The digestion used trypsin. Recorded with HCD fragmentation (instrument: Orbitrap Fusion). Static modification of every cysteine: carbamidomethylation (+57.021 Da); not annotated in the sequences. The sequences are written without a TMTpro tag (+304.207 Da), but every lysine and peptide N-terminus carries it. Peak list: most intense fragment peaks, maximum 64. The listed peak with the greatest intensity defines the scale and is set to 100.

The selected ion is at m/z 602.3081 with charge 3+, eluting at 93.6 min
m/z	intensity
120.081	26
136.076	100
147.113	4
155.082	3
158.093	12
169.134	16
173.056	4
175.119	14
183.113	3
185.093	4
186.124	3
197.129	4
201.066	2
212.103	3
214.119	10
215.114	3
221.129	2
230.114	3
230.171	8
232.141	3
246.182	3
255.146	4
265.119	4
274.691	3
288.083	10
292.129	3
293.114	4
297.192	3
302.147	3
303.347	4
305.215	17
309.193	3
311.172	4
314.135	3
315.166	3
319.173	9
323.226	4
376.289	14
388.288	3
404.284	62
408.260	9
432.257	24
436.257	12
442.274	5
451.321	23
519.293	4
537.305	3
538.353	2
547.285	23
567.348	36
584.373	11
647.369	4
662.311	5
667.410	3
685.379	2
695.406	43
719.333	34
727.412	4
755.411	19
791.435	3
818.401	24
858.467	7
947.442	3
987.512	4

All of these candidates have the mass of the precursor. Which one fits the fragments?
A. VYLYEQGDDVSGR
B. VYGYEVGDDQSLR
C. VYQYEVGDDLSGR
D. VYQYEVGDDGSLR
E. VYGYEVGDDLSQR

The answer is C, VYQYEVGDDLSGR.

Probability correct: 0.99
Fragment matches:
* 136.076 = imm(Y)
* 404.284 = b1
* 695.406 = b3
* 567.348 = b2
* 719.333 = y7
* 818.401 = y8
* 432.257 = y4
* 547.285 = y5
* 305.215 = cleaved tag
* 175.119 = y1
* 376.289 = a1
* 158.093 = y1-NH3
* 288.083 = GDD internal
* 319.173 = y3
* 858.467 = b4
* 662.311 = y6
* 265.119 = YE-CO internal
* 987.512 = b5
* 293.114 = YE internal
* 173.056 = GD internal
* 667.410 = a3
* 292.129 = YQ internal
* 947.442 = y9
* 215.114 = y2-NH3
* 302.147 = y3-NH3
* 232.141 = y2